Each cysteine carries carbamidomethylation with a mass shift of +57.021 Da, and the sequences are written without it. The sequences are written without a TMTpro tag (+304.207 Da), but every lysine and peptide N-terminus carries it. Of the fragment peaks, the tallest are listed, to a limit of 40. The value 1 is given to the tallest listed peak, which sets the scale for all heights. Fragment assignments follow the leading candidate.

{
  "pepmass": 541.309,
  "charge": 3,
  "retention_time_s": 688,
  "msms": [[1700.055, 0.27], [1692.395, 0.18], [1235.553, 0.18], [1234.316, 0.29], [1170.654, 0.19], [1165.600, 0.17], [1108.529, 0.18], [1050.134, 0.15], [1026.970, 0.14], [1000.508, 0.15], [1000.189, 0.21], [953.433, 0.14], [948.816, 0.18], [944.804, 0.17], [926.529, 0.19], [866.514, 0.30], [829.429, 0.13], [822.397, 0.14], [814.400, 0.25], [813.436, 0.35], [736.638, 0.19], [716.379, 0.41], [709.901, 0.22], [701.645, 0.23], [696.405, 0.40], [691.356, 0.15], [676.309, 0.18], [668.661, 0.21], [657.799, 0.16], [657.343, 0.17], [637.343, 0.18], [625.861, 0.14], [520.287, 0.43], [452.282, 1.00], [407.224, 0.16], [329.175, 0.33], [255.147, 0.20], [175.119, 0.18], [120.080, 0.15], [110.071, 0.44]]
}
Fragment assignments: H immonium (110.071) | F immonium (120.080) | y1 (175.119) | y2-NH3 (255.147) | y5++ (329.175) | y7++ (407.224) | b1 (452.282) | y4 (520.287) | y5 (657.343) | b3 (696.405) | y7 (813.436) | b5 (866.514) | y8 (926.529) | y10 (1170.654)
Sequence: FPFLGVHFTPR (prob. 0.99)
Elemental formula: C74[13C]7H117N17[15N]2O16; Calculated mass: 1620.9101 Da; Share of listed intensity explained: 47%; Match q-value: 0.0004; From protein: L-2-hydroxyglutarate dehydrogenase, mitochondrial (L2HGDH, Q9H9P8); Location: 308-318; Neutral mass: 1620.905 Da; Order not fixed by the main ion series: P2-F3, F8-P10

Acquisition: The biological material was derived from Homo sapiens. Experimental condition: run type: fraction series; material: spinal cord tissue; extract: high-pH reversed-phase peptide fraction; fraction: 56. Protease used: trypsin. Fragmentation was carried out by HCD, with Orbitrap Astral as the instrument.